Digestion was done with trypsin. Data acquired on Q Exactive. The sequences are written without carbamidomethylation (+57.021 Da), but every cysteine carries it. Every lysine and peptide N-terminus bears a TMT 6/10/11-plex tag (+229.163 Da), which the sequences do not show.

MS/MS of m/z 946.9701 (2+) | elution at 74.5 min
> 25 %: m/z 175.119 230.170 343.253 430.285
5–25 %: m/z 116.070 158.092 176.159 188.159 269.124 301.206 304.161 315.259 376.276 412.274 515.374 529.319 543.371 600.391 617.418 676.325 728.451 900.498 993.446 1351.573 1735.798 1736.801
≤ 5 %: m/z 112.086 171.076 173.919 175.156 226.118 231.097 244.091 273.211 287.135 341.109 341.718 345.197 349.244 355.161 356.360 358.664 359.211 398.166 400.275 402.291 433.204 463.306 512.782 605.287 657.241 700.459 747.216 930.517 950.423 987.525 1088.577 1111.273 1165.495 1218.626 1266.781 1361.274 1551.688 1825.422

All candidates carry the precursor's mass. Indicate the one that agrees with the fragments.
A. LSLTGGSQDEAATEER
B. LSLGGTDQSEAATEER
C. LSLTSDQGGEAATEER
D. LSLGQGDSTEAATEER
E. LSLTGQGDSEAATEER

Answer: D

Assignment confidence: confident, 99%
Ion assignments: 230.170 is tag ion, 175.119 is y1, 430.285 is b2, 343.253 is b1, 304.161 is y2, 315.259 is a1, 993.446 is y9, 676.325 is y6, 543.371 is b3, 158.092 is y1-NH3, 900.498 is b7, 600.391 is b4, 728.451 is b5, 515.374 is a3, 412.274 is b2-H2O, 402.291 is a2, 231.097 is int. TE, 1165.495 is y11, 700.459 is a5, 987.525 is b8, 287.135 is y2-NH3, 605.287 is y5, 1088.577 is b9, 433.204 is y3, 112.086 is immonium R-NH3